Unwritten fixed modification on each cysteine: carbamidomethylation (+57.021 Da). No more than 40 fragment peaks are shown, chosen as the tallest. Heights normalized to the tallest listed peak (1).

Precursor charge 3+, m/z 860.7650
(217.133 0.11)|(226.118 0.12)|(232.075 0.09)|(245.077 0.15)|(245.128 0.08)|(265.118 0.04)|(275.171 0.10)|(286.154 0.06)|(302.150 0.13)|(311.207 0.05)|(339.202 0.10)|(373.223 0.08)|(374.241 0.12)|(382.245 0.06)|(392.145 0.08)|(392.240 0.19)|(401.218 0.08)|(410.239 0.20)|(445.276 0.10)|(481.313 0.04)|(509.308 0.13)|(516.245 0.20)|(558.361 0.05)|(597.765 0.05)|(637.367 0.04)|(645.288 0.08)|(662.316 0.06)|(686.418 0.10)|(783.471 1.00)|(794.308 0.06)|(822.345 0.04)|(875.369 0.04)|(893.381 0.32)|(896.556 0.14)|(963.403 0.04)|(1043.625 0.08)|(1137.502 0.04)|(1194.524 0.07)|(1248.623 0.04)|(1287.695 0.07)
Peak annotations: y3 +GAK = 275.171, y4 +V = 374.241, y5 +A = 445.276, y6 +L = 558.361, y8 +GA = 686.418, y9 +P = 783.471, y9^2+ = 392.240, y10 +L = 896.556, y11 +F = 1043.625, y13 +DE = 1287.695, b2 +AC = 232.075, b7 = 794.308, b8 +V = 893.381, b10 +PF = 1137.502, b11 +G = 1194.524, b11^2+ = 597.765, b8-H2O = 875.369, internal-PF-CO = 217.133, internal-PGA = 226.118, internal-DE = 245.077, internal-PF = 245.128, internal-PFG = 302.150, internal-LPGA = 339.202, internal-DEF = 392.145, internal-VPFG = 401.218, internal-PGALA = 410.239, internal-PGALAV = 509.308, internal-PFGVD = 516.245, internal-PFGVDE = 645.288
Assignment: ACDGKFDVPFGVDEFLPGALAVGAK
Estimated confidence: 0.99
Modifications: only the fixed ones
Elemental formula: C118H178N28O35S
Calculated mass: 2579.2730 Da
Share of listed intensity explained: 88%
Bond coverage: 14 of 24
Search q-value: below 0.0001
Taxon: Aliivibrio salmonicida

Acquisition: This one is from Aliivibrio salmonicida LFI1238. Conditions of this sample: strain: LFI1238; medium: minimal medium with 1% beta-chitin as sole carbon source; time: mid-exponential phase. The protease used was trypsin. Fragmentation by HCD; spectra measured on Q Exactive.